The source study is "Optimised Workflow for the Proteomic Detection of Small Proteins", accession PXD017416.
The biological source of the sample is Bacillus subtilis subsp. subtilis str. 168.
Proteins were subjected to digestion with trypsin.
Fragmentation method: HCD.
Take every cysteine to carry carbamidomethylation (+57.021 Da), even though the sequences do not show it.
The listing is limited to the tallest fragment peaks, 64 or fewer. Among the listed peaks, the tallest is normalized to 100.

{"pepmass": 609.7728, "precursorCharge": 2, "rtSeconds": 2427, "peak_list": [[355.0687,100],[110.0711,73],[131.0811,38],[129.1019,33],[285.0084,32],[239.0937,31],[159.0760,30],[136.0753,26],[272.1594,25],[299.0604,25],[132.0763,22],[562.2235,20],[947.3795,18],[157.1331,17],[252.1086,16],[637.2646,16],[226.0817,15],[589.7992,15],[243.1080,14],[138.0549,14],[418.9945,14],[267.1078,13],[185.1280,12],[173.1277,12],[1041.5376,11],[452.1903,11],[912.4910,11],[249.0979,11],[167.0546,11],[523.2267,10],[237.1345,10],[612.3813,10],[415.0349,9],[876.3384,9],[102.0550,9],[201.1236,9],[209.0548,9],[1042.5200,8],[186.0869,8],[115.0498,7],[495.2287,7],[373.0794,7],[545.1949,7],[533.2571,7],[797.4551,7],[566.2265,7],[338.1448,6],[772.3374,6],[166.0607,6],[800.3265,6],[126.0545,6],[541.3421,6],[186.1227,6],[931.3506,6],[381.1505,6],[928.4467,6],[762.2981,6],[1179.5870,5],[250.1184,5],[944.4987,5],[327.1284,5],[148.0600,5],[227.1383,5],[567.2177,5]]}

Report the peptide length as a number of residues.
Number of residues: 11.

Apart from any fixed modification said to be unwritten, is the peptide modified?
No, none.

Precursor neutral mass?
1217.531 Da, where the mass equals 2 times (m/z − 1.00728).

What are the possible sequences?
  SAIANAEHNYE (confidence 99%)

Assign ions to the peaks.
{"102.0550": "Imm-E", "110.0711": "Imm-H", "131.0811": "a2", "136.0753": "Imm-Y", "148.0600": "y1", "159.0760": "b2", "272.1594": "b3", "338.1448": "internal AEH", "381.1505": "internal EHN", "452.1903": "internal NAEH", "545.1949": "y4-NH3", "562.2235": "y4", "762.2981": "y6", "876.3384": "y7", "947.3795": "y8"}

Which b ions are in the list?
b2 and b3.

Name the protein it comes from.
Large ribosomal subunit protein uL22 (rplV, P42060), residues 53 to 63.

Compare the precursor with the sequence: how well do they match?
The calculated m/z equals 609.7729; accordingly, the error equals -0.2 ppm.

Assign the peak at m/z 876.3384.
It is y7 at m/z 876.3384: the last 7 residues (NAEHNYE), charge 1+.